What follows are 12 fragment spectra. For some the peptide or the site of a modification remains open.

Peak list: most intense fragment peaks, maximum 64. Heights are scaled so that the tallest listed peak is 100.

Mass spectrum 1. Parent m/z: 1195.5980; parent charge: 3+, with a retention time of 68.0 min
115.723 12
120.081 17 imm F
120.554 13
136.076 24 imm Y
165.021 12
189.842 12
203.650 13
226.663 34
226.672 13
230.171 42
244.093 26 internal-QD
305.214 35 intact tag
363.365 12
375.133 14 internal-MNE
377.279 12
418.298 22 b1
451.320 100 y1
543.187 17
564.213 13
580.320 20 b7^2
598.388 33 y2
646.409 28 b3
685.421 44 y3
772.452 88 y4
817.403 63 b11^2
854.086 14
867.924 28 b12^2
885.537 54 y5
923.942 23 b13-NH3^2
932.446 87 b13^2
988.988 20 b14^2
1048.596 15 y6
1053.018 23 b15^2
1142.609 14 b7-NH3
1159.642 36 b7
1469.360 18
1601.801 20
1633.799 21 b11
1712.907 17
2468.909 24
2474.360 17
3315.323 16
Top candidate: [TMTpro]-LLDRNQDETEDTELQGMNEYLSSFK[TMTpro] isolated at M+1
Confidence: 90%
Monoisotopic mass: 3582.7645 Da; Matched intensity: 72%; Neutral mass: 3583.772 Da (M+1 peak); Order not fixed by the main ion series: L2-D3, R4-D7, E8-D11, G16-E19

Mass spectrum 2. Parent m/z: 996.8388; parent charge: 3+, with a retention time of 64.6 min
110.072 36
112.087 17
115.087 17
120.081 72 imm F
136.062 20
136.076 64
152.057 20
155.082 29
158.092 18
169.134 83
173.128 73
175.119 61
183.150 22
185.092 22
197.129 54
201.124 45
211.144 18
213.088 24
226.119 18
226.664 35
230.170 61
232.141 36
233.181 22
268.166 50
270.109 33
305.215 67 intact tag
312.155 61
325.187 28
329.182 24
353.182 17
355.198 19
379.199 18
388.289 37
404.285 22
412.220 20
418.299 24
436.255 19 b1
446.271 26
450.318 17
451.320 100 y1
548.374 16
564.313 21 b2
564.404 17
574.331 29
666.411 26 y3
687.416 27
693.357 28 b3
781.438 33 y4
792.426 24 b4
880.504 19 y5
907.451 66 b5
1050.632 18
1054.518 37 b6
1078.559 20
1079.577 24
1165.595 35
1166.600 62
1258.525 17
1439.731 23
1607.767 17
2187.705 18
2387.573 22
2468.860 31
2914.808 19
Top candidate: [TMTpro]-MQEVDFLEQNEELQAVDSQK[TMTpro]
Confidence: 99%
Monoisotopic mass: 2987.5043 Da; Matched intensity: 24%; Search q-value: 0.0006; Taxon: Homo sapiens; Neutral mass: 2987.495 Da; Order not fixed by the main ion series: L7-A15, S18-Q19

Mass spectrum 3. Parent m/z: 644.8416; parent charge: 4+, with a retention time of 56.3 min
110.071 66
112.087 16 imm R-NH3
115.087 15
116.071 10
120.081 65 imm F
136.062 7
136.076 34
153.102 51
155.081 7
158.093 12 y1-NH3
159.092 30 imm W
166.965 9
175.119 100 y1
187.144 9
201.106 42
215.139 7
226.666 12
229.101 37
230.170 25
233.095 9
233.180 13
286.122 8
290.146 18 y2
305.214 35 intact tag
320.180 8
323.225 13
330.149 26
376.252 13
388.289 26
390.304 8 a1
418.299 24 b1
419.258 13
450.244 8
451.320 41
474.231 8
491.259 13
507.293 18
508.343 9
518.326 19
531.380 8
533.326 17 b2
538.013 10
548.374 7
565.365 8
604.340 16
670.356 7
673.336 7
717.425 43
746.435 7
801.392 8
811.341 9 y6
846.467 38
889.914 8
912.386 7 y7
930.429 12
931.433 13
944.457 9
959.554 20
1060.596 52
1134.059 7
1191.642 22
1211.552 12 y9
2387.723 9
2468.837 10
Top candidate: [TMTpro]-IDDRK[TMTpro]EWLTNFMEDR
Confidence: 99%
Monoisotopic mass: 2575.3350 Da; Matched intensity: 28%; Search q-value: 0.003; Neutral mass: 2575.337 Da; Order not fixed by the main ion series: D3-E6, W7-L8, N10-E13

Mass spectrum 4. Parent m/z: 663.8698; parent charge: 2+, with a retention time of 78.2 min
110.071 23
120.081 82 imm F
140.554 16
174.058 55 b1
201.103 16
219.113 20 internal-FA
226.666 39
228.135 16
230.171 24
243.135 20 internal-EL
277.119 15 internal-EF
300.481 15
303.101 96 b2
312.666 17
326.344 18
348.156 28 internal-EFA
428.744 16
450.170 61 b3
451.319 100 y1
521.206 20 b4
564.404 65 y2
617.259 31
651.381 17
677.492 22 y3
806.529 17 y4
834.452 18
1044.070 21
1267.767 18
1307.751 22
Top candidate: [Acetyl]-MEFAELIK[TMTpro]
Confidence: 99%
Monoisotopic mass: 1325.7226 Da; Matched intensity: 65%; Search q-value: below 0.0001; Taxon: Homo sapiens; Neutral mass: 1325.725 Da; Order not fixed by the main ion series: none

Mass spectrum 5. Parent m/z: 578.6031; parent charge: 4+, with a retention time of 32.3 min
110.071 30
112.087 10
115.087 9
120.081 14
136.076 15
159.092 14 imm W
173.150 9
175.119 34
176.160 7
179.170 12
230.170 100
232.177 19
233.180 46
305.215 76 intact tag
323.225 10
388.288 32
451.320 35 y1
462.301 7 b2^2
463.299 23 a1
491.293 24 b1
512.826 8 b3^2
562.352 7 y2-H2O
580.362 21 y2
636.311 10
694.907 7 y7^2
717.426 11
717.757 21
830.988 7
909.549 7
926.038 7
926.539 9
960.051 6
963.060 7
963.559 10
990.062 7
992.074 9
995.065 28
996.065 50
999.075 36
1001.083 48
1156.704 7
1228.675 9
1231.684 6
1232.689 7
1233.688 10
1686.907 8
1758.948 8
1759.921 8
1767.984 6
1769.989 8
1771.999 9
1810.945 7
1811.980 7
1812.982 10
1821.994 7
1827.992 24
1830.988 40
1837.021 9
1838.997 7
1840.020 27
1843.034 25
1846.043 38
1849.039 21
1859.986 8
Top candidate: [TMTpro]-WK[TMTpro]TMSGK[TMTpro]EK[TMTpro]
Confidence: 90%
Monoisotopic mass: 2310.3876 Da; Matched intensity: 19%; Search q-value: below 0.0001; Taxon: Homo sapiens; Neutral mass: 2310.383 Da; Order not fixed by the main ion series: M4-K7

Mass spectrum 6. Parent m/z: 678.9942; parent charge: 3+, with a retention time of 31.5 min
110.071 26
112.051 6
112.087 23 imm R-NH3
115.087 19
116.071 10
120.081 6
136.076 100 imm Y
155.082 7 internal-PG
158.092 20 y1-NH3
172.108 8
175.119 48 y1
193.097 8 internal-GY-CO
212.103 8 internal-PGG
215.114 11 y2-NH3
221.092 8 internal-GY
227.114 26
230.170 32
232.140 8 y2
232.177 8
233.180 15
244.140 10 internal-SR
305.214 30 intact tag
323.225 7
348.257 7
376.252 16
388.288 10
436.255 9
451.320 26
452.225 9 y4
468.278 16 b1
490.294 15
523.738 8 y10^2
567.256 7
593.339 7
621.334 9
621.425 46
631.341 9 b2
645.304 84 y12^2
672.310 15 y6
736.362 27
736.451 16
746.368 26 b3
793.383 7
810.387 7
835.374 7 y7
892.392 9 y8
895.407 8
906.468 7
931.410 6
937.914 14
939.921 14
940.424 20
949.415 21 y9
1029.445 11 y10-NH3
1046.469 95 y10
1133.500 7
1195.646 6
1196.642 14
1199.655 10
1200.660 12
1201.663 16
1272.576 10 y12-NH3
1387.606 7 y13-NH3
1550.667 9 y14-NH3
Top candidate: [TMTpro]-YYDSRPGGYGYGYGR
Confidence: 99%
Monoisotopic mass: 2033.9556 Da; Matched intensity: 55%; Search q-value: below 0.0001; Taxon: Homo sapiens; Neutral mass: 2033.961 Da; Order not fixed by the main ion series: S4-R5, G10-Y11, G12-Y13

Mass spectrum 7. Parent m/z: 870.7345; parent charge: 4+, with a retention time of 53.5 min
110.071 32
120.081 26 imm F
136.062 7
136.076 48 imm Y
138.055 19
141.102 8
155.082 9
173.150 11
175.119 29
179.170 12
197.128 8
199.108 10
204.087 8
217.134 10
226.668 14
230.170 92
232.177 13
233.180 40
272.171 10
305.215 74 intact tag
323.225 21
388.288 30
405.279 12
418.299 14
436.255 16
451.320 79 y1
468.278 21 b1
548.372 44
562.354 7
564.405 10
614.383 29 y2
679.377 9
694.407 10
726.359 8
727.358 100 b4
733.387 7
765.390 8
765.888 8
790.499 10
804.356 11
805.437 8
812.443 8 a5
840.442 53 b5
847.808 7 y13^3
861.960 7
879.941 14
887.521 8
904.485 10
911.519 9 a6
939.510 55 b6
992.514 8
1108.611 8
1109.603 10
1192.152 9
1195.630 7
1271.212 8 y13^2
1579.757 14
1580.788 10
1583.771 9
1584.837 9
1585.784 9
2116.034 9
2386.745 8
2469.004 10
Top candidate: [TMTpro]-YGSDIVPFSK[TMTpro]VDEEQMK[TMTpro]YK[TMTpro]
Confidence: 90%
Monoisotopic mass: 3478.9164 Da; Matched intensity: 42%; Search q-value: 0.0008; Taxon: Homo sapiens; Neutral mass: 3478.909 Da; Order not fixed by the main ion series: G2-D4, P7-K17

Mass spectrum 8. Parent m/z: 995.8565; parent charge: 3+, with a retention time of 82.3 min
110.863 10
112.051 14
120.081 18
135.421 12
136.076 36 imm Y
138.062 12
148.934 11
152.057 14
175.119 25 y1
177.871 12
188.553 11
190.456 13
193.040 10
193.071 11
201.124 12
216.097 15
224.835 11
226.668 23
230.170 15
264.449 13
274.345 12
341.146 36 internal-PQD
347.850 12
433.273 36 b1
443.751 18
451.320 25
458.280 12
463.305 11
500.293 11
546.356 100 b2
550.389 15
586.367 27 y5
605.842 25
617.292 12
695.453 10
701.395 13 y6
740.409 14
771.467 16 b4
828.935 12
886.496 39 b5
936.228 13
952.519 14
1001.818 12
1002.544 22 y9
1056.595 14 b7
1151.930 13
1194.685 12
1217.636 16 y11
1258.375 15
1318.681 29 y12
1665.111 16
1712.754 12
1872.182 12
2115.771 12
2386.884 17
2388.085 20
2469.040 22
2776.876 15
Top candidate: [TMTpro]-QLPQDLGTAYYLTSQAMVDNLALR
Confidence: 90%
Monoisotopic mass: 2984.5602 Da; Matched intensity: 39%; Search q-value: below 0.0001; Taxon: Homo sapiens; Neutral mass: 2984.548 Da; Order not fixed by the main ion series: P3-Q4, L6-G7, T8-L12, S14-Q15, A16-V18, N20-L23

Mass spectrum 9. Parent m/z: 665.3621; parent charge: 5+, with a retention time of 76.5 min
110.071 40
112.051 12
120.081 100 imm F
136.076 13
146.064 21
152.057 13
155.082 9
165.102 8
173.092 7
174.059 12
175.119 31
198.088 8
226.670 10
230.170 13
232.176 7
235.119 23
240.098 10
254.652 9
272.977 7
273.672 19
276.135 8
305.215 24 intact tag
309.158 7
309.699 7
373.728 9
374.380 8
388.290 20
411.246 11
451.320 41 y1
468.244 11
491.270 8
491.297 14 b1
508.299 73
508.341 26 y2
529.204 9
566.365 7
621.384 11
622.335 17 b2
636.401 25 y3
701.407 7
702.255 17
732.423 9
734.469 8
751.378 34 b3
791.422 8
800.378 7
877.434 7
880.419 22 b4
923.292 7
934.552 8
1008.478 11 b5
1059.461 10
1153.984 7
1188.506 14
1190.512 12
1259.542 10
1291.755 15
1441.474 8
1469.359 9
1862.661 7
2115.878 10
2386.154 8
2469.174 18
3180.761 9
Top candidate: [TMTpro]-WMEEQAQSLIDK[TMTpro]TTAAFQQGK[TMTpro]
Confidence: 90%
Monoisotopic mass: 3321.7849 Da; Matched intensity: 32%; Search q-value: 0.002; Taxon: Homo sapiens; Neutral mass: 3321.774 Da; Order not fixed by the main ion series: A6-Q18

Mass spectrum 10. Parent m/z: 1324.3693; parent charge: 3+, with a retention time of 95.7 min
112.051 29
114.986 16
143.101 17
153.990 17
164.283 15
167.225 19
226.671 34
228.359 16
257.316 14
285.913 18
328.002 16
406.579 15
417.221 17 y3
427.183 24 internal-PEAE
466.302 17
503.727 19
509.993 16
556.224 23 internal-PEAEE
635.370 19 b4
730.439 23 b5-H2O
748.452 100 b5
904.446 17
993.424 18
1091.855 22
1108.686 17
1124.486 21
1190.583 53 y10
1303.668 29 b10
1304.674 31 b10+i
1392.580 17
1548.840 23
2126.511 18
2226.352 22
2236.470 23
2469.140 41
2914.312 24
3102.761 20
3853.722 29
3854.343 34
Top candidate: [TMTpro]-ATASLPEAEELIAPGTPIQFDIVLPATEFLDQNR
Confidence: 60%
Also possible: something else (prob. 40%)
Neutral mass: 3970.086 Da

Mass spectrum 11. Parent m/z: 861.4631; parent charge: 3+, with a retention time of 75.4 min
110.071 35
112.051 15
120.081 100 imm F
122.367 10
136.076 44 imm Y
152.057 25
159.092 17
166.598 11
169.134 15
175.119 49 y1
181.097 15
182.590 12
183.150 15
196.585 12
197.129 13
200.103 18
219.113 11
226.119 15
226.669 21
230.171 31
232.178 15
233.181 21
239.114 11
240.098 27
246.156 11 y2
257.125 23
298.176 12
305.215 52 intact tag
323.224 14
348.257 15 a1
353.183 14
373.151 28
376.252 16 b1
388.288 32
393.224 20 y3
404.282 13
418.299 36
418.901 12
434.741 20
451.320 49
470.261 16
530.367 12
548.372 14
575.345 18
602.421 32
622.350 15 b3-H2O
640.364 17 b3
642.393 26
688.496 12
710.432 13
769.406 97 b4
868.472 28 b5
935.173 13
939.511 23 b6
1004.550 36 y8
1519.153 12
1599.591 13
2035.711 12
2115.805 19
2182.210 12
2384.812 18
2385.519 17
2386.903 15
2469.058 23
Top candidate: [TMTpro]-AYTEVAAAQQQLLQQLEFAR
Confidence: 90%
Monoisotopic mass: 2581.3825 Da; Matched intensity: 36%; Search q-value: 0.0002; Taxon: Homo sapiens; Neutral mass: 2581.367 Da; Order not fixed by the main ion series: Y2-T3, A7-L12, L13-E17

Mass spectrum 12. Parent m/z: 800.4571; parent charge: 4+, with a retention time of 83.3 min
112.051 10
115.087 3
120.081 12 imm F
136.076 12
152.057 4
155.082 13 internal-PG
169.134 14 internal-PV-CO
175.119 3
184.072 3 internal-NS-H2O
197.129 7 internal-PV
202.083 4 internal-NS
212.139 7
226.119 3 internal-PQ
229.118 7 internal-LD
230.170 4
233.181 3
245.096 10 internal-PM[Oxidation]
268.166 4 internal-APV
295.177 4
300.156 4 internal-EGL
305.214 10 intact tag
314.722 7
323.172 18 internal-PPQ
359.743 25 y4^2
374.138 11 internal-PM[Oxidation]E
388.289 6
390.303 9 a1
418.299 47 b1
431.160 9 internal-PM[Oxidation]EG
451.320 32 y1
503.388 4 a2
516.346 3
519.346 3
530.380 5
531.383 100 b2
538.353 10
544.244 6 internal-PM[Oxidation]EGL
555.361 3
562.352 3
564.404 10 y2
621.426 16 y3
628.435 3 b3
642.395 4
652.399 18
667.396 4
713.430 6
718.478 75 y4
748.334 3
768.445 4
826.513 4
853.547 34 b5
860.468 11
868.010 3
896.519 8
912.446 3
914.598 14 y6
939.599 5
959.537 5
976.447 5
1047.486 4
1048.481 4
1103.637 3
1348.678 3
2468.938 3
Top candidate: [TMTpro]-IIPPQPM[Oxidation]EGLGFLDALNSAPVPGIK[TMTpro]
Confidence: 90%
Monoisotopic mass: 3197.8019 Da; Matched intensity: 73%; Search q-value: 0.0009; Taxon: Homo sapiens; Neutral mass: 3197.799 Da; Order not fixed by the main ion series: P4-Q5, P6-A19, P20-V21

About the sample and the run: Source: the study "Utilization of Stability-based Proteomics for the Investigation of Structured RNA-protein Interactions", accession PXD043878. Biological source: Homo sapiens. Recorded for this sample: strain: LNCaP; material: nuclear lysate. Enzyme: trypsin. Recorded with HCD fragmentation (instrument: Orbitrap Exploris 480).